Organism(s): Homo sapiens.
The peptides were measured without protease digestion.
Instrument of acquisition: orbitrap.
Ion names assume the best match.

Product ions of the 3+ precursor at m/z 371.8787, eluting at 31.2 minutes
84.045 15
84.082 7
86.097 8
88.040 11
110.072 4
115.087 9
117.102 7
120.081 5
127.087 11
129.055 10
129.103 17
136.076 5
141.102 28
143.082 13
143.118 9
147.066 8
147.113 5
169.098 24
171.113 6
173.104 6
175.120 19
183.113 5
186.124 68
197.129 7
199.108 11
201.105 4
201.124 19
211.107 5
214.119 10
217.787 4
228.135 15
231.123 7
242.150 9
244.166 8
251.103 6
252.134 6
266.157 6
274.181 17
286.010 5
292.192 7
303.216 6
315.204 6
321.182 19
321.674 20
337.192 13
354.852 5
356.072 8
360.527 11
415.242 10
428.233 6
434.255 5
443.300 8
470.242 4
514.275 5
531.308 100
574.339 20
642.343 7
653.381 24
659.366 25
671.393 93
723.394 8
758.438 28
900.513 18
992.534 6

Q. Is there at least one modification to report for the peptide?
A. No modification to report.

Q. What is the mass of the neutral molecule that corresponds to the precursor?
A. The calculation (m/z − 1.00728) × 3 returns 1112.614 Da.

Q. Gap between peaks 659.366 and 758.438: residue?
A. Spacing 99.072 -> valine (V), residue mass 99.068.

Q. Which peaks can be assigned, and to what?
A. 175.120 = y_1, 303.216 = y_2, 434.255 = y_3, 531.308 = y_4, 266.157 = y_4 2+, 659.366 = y_5, 758.438 = y_6, 415.242 = y_7 2+, 900.513 = y_8, 214.119 = b_2, 514.275 = y_4-NH3, 642.343 = y_5-NH3, 321.674 = y_5-NH3 2+, 186.124 = a_2, 242.150 = internal VAA, 84.045 = Imm-Q-NH3, 84.082 = Imm-K-NH3

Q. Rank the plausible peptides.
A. NVAAVQPMKR - firm